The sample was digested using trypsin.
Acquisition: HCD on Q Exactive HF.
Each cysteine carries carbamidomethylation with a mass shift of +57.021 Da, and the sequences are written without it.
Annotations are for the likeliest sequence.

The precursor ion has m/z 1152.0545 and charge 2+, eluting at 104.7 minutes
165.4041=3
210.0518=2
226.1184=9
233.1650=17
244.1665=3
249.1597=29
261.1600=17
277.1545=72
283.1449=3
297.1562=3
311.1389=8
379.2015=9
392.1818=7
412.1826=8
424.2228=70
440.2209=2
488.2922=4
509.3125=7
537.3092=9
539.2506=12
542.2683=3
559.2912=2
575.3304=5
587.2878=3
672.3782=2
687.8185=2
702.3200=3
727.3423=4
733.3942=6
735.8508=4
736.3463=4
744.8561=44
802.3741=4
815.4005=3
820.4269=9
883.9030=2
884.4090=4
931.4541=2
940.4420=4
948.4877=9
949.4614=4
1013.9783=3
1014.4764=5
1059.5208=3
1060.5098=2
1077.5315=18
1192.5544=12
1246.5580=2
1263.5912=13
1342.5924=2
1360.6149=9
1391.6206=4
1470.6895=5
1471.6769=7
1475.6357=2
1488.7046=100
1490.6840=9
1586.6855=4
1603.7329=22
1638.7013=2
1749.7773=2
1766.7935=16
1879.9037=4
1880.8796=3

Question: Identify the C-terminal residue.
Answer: K (lysine).

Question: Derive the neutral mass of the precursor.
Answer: Neutral mass = 2 × (m/z − 1.00728) = 2302.094 Da.

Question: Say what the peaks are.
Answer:
488.2922: y4
575.3304: y5 +S
733.3942: y7 +GT
820.4269: y8 +S
948.4877: y9 +Q
1077.5315: y10 +E
1192.5544: y11 +D
1263.5912: y12 +A
1488.7046: y14 +PQ
744.8561: y14^2+
1603.7329: y15 +D
802.3741: y15^2+
1766.7935: y16 +Y
883.9030: y16^2+
940.4420: y17^2+ +L
1013.9783: y18^2+ +F
277.1545: b2 +LY
424.2228: b3 +F
537.3092: b4 +L
815.4005: b6 +YD
931.4541: y9-17
1059.5208: y10-18
1060.5098: y10-17
1246.5580: y12-17
687.8185: y13-17^2+
1470.6895: y14-18
1471.6769: y14-17
735.8508: y14-18^2+
736.3463: y14-17^2+
1749.7773: y16-17
249.1597: a2
509.3125: a4
226.1184: int. PQ
233.1650: int. FL-28
261.1600: int. FL
283.1449: int. YF-28
297.1562: int. PQA
311.1389: int. YF
392.1818: int. LYD
412.1826: int. DPQA
539.2506: int. FLYD
587.2878: int. YFLY
884.4090: y16^2+ iso1
1014.4764: y18^2+ iso1

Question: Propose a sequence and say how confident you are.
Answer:
* LYFLYDPQADEQSGTSGQRK (99%)

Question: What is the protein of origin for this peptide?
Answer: Protein Skeletor (CELE_F20D1.3, Q93535, Caenorhabditis elegans), residues 43 to 62.

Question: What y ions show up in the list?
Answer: y4, y5, y7, y8, y9, y10, y11, y12, y14, y15, y16, y17 and y18.